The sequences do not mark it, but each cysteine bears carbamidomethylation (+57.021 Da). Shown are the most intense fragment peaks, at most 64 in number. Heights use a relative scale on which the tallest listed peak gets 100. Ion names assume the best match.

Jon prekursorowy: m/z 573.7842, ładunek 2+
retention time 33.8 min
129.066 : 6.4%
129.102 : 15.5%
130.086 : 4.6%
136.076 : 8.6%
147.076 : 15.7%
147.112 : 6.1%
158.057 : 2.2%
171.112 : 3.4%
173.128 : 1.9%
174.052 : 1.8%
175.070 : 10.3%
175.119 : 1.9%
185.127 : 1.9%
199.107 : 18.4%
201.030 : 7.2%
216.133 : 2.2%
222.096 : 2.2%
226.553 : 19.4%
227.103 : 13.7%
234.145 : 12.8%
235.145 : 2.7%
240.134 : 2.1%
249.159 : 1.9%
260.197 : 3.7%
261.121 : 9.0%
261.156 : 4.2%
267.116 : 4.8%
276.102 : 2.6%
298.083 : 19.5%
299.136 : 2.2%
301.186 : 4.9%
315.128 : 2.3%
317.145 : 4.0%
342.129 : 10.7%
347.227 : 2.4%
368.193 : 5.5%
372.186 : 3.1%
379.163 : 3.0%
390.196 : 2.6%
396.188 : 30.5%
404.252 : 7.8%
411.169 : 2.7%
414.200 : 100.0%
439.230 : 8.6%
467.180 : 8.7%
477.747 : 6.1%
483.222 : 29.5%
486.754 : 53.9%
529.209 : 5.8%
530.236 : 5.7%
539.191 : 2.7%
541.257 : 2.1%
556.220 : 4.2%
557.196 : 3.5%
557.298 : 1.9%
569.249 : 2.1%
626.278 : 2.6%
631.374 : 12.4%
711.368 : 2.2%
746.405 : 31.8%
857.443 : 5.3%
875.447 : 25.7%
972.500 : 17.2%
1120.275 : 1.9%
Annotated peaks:
486.75 → y_10++
746.41 → y_8
875.45 → y_9
972.50 → y_10
147.08 → a_2
129.10 → y_1-H2O
234.15 → y_2
631.37 → y_7
342.13 → internal PED
175.07 → b_2
404.25 → y_4
477.75 → y_10-H2O++
147.11 → y_1
857.44 → y_9-H2O
130.09 → y_1-NH3
347.23 → y_3
216.13 → y_2-H2O
First choice: SSPEDGGLGLSK (secure)
Monoisotopic mass: 1145.5564 Da; Mass error: -2.3 ppm; Matched intensity: 39%; Cleavages seen: 8 of 11; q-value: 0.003; Source protein: Na+/H+ antiporter (Ferpe_1143, H9UCK1); Protein positions: 369-380; Neutral mass: 1145.554 Da; Residues whose order the peaks leave open: G6-L8

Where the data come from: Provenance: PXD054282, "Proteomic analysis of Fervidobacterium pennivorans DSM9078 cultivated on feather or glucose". Sample origin: Fervidobacterium pennivorans DSM 9078. Sample details: strain: DSM 9078; genome: CP003260. Cleaved with trypsin. Acquired on Orbitrap Exploris 480.